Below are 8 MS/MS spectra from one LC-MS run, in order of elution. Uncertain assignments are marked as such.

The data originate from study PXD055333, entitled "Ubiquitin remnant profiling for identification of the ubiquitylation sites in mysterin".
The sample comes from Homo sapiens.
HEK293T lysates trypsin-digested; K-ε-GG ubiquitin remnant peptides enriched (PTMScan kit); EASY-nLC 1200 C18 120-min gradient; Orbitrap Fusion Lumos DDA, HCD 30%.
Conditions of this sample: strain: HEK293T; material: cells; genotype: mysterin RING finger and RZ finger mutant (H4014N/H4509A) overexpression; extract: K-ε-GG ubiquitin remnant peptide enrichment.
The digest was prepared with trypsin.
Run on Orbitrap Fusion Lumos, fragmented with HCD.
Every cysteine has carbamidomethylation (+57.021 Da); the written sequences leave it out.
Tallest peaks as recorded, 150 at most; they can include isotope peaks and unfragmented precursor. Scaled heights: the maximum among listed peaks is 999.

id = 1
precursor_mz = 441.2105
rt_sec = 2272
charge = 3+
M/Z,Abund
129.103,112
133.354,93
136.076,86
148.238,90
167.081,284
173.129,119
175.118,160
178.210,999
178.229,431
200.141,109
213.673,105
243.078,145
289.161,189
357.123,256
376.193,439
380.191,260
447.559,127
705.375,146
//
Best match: EMNLESK[+114.0429]SGGR [very likely, 90%]
Formula: C51H88N18O21S
Error: +0.3 ppm
Species: Homo sapiens
Order not fixed by the main ion series: E1-E5, S6-K7
Matched peaks: 376.193 y4 | 357.123 b3-H2O | 289.161 y3 | 175.118 y1 | 705.375 y6 | 243.078 b2-H2O

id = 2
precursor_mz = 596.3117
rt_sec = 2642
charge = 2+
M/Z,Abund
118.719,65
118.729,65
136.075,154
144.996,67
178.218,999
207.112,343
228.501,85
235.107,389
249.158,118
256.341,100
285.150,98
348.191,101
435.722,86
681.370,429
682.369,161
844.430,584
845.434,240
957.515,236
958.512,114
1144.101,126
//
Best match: AYIYTYK[+114.0429]R [very likely, 90%]
Formula: C56H82N14O15
Error: +0.4 ppm
Species: Homo sapiens
Order not fixed by the main ion series: A1-Y2, T5-R8
Matched peaks: 844.430 y5 | 681.370 y4 | 235.107 b2 | 207.112 a2 | 845.434 y5 M+1 | 957.515 y6 | 682.369 y4 M+1 | 136.075 imm(Y) | 958.512 y6 M+1 | 348.191 b3

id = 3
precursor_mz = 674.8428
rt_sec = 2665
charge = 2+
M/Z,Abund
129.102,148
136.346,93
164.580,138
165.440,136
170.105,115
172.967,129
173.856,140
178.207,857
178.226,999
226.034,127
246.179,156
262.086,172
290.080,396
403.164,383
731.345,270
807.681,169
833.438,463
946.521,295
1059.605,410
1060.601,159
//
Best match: CELIK[+114.0429]ESEVK [very likely, 90%]
Formula: C56H97N15O21S
Error: +0.5 ppm
Species: Homo sapiens
Order not fixed by the main ion series: C1-E2, K5-E8, V9-K10
Matched peaks: 833.438 y6 | 1059.605 y8 | 290.080 b2 | 403.164 b3 | 946.521 y7 | 262.086 a2 | 1060.601 y8 M+1 | 246.179 y2 | 129.102 y1-H2O

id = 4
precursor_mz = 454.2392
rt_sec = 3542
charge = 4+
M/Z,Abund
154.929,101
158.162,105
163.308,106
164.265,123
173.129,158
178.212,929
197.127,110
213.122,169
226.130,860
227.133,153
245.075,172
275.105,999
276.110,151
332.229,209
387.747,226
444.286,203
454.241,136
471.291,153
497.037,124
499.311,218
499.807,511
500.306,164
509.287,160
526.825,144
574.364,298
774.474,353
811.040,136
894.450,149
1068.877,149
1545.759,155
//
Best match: EDYYDIQLSIK[+114.0429]GKK [very likely, 85%] or EDYYDIQLSIKGK[+114.0429]K [long shot, 5%]
These differ only in where the modification sits.
Formula: C81H128N20O27
Error: +1.1 ppm
Species: Homo sapiens
Order not fixed by the main ion series: E1-D2, Y3-Q7, S9-I10, G12-K14
Matched peaks for the first candidate: 499.807 y8-NH3 2+ | 774.474 y6 | 574.364 y4 | 387.747 y6 2+ | 499.311 y8-H2O 2+ | 332.229 y3 | 444.286 y7 2+ | 245.075 b2 | 500.306 y8-NH3 2+ M+1

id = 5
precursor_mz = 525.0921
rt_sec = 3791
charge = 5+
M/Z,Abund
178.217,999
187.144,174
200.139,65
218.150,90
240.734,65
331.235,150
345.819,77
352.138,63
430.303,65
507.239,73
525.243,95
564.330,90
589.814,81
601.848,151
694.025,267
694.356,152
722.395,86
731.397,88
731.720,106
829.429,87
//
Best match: ATEK[+114.0429]DKVEIYKSFRPGDIVLAK [long shot, 20%] or ATEKDK[+114.0429]VEIYKSFRPGDIVLAK [long shot, 20%] or ATEKDKVEIYK[+114.0429]SFRPGDIVLAK [long shot, 20%]
These differ only in where the modification sits.
Matched peaks for the first candidate: 601.848 y11 2+ | 331.235 y3 | 218.150 y2 | 200.139 y2-H2O | 430.303 y4

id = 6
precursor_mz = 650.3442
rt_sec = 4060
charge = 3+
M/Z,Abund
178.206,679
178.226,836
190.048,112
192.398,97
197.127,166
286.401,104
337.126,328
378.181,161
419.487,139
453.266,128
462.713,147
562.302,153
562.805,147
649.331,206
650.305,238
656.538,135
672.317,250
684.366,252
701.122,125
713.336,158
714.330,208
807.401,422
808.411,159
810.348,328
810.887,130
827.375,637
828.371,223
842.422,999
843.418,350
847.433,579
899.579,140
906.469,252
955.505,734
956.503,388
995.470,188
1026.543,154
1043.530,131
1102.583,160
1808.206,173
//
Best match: AK[+114.0429]ADALYPVVSAASICAK [very likely, 90%]
Formula: C85H141N23O27S
Error: +1.0 ppm
Species: Homo sapiens
Order not fixed by the main ion series: A1-L6, P8-V9, S11-I15, C16-K18
Matched peaks: 847.433 b7 | 807.401 y8 | 906.469 y9 | 684.366 b6 | 378.181 y3 | 1102.583 y11 | 808.411 y8 M+1

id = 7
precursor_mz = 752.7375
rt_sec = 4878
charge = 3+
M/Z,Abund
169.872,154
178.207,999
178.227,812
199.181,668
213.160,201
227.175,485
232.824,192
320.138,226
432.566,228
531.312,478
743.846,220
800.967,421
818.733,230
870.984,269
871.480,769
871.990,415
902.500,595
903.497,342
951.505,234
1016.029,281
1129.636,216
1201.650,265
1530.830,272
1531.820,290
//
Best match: ILECPICLELIK[+114.0429]EPVSTK [very likely, 85%]
Formula: C99H170N24O31S2
Error: +0.1 ppm
Species: Homo sapiens
Order not fixed by the main ion series: E3-C4, P5-I6, C7-I11, K12-E13, P14-K18
Matched peaks: 199.181 a2 | 902.500 y7 | 227.175 b2 | 531.312 y5 | 903.497 y7 M+1 | 1531.820 y12 M+1 | 1530.830 y12 | 870.984 y14 2+

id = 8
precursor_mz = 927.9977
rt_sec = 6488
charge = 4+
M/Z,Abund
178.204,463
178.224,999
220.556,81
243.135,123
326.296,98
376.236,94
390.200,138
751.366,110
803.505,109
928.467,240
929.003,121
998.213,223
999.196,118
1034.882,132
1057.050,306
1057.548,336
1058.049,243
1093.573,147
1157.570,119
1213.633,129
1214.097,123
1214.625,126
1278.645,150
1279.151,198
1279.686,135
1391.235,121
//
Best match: EIFLSQPILLELEAPLK[+114.0429]ICGDIHGQYTDLLR [toss-up, 60%]
Matched peaks: 1057.548 y17 2+ M+1 | 1057.050 y17 2+ | 1058.049 y17 2+ M+2 | 390.200 b3 | 1213.633 y20 2+ | 243.135 b2 | 1391.235 y23 2+